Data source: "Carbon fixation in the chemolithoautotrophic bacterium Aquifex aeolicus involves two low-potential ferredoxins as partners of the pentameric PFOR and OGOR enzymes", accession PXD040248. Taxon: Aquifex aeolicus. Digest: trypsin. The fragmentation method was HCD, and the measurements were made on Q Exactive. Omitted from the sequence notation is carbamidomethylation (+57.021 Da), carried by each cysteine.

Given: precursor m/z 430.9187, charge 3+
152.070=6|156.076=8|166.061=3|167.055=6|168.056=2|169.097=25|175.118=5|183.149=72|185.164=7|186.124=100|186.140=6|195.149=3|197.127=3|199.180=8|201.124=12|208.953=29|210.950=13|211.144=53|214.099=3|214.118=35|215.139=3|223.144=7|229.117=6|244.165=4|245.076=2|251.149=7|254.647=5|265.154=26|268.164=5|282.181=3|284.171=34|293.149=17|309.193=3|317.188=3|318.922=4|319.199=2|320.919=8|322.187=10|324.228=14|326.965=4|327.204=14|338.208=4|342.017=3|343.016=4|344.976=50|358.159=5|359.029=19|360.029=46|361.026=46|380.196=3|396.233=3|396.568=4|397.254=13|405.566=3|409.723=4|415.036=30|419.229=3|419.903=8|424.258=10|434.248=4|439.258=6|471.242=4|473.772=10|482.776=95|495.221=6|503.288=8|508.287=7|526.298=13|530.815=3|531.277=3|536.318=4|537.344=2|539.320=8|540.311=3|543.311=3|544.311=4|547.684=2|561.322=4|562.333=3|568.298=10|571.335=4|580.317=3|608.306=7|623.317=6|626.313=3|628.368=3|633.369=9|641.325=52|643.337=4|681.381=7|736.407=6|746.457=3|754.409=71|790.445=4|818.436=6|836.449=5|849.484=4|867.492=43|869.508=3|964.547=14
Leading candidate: NVLPLIDEIHK (99%)
PTMs: none; Monoisotopic mass: 1289.7343 Da; Precursor mass error: -0.1 ppm; Intensity explained: 58%; Bond coverage: 8 of 10; Organism: Aquifex aeolicus
Fragment matches: int. LP-CO at 183.149, a2 at 186.124, int. ID-CO at 201.124, int. LP at 211.144, b2 at 214.118, int. ID at 229.117, int. DE at 245.076, int. IH at 251.149, y4-H2O 2+ at 254.647, y2 at 284.171, b3-H2O at 309.193, y8 3+ at 322.187, int. LPL at 324.228, b3 at 327.204, int. IDE at 358.159, y3 at 397.254, b4 at 424.258, y7 2+ at 434.248, int. PLID at 439.258, int. LIDE at 471.242, y8-H2O 2+ at 473.772, y8 2+ at 482.776, int. DEIH at 495.221, y4-H2O at 508.287, y4 at 526.298, b5 at 537.344, y9 2+ at 539.320, int. PLIDE at 568.298, y5-H2O at 623.317, y5 at 641.325, int. PLIDEI at 681.381, y6 at 754.409, y7-H2O at 849.484, y7 at 867.492, y8 at 964.547